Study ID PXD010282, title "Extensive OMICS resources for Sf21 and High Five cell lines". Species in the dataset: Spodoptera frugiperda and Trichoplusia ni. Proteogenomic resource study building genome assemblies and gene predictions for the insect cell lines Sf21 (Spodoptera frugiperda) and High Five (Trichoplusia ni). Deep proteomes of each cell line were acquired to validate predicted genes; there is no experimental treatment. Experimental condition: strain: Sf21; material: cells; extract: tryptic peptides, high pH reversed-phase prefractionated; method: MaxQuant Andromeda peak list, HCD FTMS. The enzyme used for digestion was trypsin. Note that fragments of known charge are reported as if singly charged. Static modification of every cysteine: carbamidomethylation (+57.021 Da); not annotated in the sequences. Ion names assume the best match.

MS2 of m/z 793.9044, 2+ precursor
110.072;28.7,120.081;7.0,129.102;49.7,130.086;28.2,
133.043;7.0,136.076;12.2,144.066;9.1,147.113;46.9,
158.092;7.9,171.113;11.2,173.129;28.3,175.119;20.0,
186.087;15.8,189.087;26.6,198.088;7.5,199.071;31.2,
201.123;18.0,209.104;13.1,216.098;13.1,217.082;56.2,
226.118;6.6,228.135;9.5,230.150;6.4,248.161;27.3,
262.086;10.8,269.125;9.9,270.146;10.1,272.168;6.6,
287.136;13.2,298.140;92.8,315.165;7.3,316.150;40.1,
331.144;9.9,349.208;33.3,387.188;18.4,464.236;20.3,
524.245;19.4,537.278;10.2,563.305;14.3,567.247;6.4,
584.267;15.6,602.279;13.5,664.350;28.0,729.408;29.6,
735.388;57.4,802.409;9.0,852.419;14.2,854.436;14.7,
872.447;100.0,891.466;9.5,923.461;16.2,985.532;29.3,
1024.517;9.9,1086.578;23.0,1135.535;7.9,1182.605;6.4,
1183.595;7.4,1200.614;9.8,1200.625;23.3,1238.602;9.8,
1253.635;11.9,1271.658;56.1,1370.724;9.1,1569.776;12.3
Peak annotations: [(110.072, "immonium H"), (129.102, "y_1-H2O"), (130.086, "y_1-NH3"), (147.113, "y_1"), (158.092, "int(AN-CO)"), (171.113, "int(VA)"), (173.129, "int(TV-CO)"), (186.087, "int(AN)"), (189.087, "a_2"), (198.088, "int(NT-H2O)"), (199.071, "b_2-H2O"), (201.123, "int(TV)"), (209.104, "int(HA)"), (216.098, "int(NT)"), (217.082, "b_2"), (230.150, "y_2-H2O"), (248.161, "y_2"), (269.125, "int(ANT-H2O)"), (287.136, "int(ANT)"), (298.140, "b_3-H2O"), (316.150, "b_3"), (349.208, "y_3"), (387.188, "b_4"), (464.236, "y_4"), (563.305, "y_5"), (584.267, "b_6-H2O"), (602.279, "b_6"), (664.350, "y_6"), (735.388, "y_7"), (852.419, "b_8"), (854.436, "y_8-H2O"), (872.447, "y_8"), (923.461, "b_9"), (985.532, "y_9"), (1086.578, "y_10"), (1182.605, "y_11-H2O"), (1183.595, "y_11-NH3"), (1200.625, "y_11"), (1238.602, "b_12"), (1271.658, "y_12"), (1370.724, "y_13")]
Sequences that fit:
- DTVANTIHATVDTTK, 0.99
Theoretical neutral mass: 1585.7948 Da; Intensity explained: 81%; Bond coverage: 13 of 14; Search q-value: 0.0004